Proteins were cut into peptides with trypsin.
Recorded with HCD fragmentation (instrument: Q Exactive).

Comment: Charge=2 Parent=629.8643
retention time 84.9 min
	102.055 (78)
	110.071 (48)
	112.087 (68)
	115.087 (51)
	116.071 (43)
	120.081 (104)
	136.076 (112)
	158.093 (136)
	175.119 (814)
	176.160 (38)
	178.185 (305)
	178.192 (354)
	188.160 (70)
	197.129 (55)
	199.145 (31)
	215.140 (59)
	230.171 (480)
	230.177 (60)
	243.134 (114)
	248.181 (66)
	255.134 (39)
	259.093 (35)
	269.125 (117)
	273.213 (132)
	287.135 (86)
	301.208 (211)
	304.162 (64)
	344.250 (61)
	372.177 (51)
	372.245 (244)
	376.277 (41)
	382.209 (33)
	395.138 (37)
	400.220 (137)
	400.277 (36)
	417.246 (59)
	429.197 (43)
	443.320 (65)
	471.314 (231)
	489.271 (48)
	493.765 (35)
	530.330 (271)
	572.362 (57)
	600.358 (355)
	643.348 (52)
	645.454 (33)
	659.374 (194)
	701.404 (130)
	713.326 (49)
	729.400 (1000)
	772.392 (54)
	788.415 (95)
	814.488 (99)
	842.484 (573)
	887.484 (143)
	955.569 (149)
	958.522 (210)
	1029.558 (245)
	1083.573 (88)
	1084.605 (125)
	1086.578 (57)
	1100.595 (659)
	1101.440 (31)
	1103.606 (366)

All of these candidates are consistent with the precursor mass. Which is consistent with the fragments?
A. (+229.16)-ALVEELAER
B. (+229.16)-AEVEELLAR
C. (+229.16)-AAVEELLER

(+229.16)-AAVEELLER, option C. Matched b and y ion counts: 6 for A, 4 for B and 16 for C.

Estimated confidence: 0.99
Peak identities:
- E immonium, 102.055
- R-NH3 immonium, 112.087
- y1-NH3, 158.093
- y1, 175.119
- internal-EL-CO, 215.140
- cleaved tag, 230.171
- internal-EL, 243.134
- internal-EE, 259.093
- a1, 273.213
- y2-NH3, 287.135
- b1, 301.208
- y2, 304.162
- a2, 344.250
- internal-EEL, 372.177
- b2, 372.245
- y3-NH3, 400.220
- y3, 417.246
- internal-AVEE, 429.197
- a3, 443.320
- b3, 471.314
- y4, 530.330
- a4, 572.362
- b4, 600.358
- y5, 659.374
- a5, 701.404
- b5, 729.400
- y6, 788.415
- a6, 814.488
- b6, 842.484
- y7, 887.484
- b7, 955.569
- y8, 958.522
- b8, 1084.605